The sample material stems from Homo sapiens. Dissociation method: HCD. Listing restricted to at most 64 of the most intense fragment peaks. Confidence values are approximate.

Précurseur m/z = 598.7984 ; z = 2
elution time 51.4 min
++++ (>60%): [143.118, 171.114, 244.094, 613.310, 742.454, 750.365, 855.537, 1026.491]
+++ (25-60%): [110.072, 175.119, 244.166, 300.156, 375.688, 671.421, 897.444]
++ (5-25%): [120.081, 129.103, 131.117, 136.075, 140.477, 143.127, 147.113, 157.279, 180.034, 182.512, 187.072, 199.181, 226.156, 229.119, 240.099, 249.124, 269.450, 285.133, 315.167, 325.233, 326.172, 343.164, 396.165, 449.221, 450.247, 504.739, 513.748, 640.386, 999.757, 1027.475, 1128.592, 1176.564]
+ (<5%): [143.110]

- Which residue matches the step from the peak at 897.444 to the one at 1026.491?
  The distance between the peaks is 129.047, which fits the residue mass of glutamate (E), 129.043.

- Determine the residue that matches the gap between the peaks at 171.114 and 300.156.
  The gap amounts to 129.042; the matching residue is glutamate (E) at residue mass 129.043.

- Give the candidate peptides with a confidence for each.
  #1 AVEFHYFQR - 0.99

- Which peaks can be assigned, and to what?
  y1 at 175.119, y3 at 450.247, y4 at 613.310, y5 at 750.365, y5++ at 375.688, y6 at 897.444, y6++ at 449.221, y7 at 1026.491, y7++ at 513.748, b2 at 171.114, b3 at 300.156, y7-H2O++ at 504.739, a2 at 143.118, int VE at 229.119, int FH at 285.133, Imm-H at 110.072, Imm-F at 120.081, Imm-Y at 136.075

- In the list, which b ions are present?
  b2 and b3.